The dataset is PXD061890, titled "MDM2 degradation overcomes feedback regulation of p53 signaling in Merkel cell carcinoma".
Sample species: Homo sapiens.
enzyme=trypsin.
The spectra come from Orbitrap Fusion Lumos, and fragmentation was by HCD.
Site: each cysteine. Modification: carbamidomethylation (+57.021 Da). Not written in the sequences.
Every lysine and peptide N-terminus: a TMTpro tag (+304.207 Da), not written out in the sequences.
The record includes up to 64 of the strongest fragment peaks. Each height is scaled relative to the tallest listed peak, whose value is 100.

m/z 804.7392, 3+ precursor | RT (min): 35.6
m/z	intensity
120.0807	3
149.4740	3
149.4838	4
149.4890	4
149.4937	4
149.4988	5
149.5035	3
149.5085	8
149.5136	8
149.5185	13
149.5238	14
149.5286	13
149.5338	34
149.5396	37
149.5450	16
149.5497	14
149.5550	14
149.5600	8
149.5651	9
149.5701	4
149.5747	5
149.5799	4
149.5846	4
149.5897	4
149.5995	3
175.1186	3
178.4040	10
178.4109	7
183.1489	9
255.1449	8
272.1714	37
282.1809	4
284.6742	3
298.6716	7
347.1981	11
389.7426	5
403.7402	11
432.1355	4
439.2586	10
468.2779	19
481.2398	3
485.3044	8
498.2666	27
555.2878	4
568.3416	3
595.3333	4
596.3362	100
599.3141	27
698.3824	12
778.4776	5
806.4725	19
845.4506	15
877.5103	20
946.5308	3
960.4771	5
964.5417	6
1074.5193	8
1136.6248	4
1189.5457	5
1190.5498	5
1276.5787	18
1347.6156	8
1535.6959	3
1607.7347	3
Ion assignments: [(175.1186, "y1 +R"), (272.1714, "y2 +P"), (498.2666, "y4 +PE"), (599.3141, "y5 +T"), (698.3824, "y6 +V"), (845.4506, "y7 +F"), (960.4771, "y8 +D"), (1074.5193, "y9 +N"), (1189.5457, "y10 +D"), (1276.5787, "y11 +S"), (1347.6156, "y12 +A"), (1535.6959, "y14 +ST"), (468.2779, "b1 +Y"), (596.3362, "b2 +Q"), (806.4725, "b4 +PL"), (877.5103, "b5 +A"), (964.5417, "b6 +S"), (1136.6248, "b8 +TA"), (255.1449, "y2-17"), (481.2398, "y4-17"), (946.5308, "b6-18"), (568.3416, "a2"), (778.4776, "a4"), (282.1809, "int. PLA"), (432.1355, "int. SDND"), (120.0807, "imm F"), (1190.5498, "y10 isotope")]
Best hit: YQPLASTASDNDFVTPEPR, probability 0.99
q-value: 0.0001 | Observed mass: 2411.196 Da